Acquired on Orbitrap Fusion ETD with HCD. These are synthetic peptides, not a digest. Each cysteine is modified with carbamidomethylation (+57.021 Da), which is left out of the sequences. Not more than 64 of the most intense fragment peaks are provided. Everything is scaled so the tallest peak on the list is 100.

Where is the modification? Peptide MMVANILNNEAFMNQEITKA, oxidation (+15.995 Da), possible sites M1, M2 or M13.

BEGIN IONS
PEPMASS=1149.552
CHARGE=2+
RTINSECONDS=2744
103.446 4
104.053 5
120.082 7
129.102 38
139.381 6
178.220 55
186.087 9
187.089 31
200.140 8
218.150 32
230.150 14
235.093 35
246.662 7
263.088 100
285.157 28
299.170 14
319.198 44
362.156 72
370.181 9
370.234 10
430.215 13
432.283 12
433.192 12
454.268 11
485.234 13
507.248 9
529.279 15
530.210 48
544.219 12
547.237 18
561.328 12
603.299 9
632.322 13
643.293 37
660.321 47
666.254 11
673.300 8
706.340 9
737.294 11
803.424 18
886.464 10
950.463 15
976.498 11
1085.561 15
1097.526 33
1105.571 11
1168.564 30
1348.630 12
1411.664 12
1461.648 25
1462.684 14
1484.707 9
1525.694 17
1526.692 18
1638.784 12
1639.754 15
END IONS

Result: site M13, MMVANILNNEAFM[Oxidation]NQEITKA. ion(s): b2 at 263.088, b3 at 362.156 and b6 at 660.321 | fits: M13 | does not fit: M2. On the basis of b2 at 263.088, b3 at 362.156 and b6 at 660.321, the site that fits is M13, not M1.

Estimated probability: 0.99
Ion assignments: {"104.053": "imm M", "120.082": "imm F", "186.087": "int. AN", "200.140": "y2-H2O", "218.150": "y2", "230.150": "int. TK", "235.093": "a2", "263.088": "b2", "285.157": "int. VAN", "299.170": "int. ANI", "319.198": "y3", "362.156": "b3", "432.283": "y4", "433.192": "b4", "485.234": "int. NQEI", "530.210": "b5-NH3", "547.237": "b5", "561.328": "y5", "632.322": "a6", "643.293": "b6-NH3", "660.321": "b6", "706.340": "y12 2+", "803.424": "y7", "886.464": "y8-CH4SO", "950.463": "y8", "1097.526": "y9", "1168.564": "y10", "1348.630": "b12", "1411.664": "y12", "1525.694": "y13", "1526.692": "y13 13C", "1638.784": "y14"}